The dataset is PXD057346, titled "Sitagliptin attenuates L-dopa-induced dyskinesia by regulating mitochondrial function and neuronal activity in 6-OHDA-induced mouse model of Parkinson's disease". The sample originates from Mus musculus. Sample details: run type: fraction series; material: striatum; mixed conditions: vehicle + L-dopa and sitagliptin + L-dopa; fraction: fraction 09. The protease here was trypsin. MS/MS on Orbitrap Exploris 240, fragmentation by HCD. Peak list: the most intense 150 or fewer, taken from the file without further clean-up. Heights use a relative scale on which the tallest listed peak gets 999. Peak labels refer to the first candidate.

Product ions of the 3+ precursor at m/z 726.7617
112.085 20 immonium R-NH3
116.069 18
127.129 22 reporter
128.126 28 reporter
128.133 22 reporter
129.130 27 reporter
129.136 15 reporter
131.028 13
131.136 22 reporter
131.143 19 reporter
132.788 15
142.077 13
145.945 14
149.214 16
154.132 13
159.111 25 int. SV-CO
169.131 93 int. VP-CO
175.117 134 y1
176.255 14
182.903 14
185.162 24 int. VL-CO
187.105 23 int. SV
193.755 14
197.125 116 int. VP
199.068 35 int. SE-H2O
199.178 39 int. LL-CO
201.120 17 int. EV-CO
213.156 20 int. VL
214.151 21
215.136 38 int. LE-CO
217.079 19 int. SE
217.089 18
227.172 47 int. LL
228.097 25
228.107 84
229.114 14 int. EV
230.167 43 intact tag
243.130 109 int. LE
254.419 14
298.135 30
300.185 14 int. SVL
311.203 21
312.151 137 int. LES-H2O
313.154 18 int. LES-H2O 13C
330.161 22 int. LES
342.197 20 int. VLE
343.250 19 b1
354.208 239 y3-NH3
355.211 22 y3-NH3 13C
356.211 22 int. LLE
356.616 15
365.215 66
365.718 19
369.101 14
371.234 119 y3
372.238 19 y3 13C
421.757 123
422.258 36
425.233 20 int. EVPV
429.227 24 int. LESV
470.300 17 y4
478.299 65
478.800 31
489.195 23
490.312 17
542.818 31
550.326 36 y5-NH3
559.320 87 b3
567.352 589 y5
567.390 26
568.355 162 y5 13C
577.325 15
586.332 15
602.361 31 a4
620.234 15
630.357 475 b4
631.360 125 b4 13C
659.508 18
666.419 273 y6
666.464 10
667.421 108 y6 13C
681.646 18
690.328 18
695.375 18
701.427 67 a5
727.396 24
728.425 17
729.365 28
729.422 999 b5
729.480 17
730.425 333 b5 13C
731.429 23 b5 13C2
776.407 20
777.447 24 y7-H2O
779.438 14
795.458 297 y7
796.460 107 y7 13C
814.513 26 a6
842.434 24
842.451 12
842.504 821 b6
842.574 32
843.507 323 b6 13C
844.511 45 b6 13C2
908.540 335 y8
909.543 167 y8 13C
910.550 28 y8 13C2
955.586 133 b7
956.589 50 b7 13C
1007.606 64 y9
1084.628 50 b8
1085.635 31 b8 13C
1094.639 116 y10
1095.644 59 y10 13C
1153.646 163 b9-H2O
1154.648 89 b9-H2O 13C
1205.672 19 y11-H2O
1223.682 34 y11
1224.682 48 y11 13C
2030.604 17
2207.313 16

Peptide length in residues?
The peptide is 18 residues long.

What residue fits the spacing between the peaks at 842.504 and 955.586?
The distance between the peaks is 113.082, which fits the residue mass of leucine or isoleucine (L/I), 113.084.

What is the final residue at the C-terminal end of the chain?
Arginine, i.e. R.

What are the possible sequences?
[TMT6plex]-LSEAVLLESVLEVPVPVR
Assignment confidence: 99%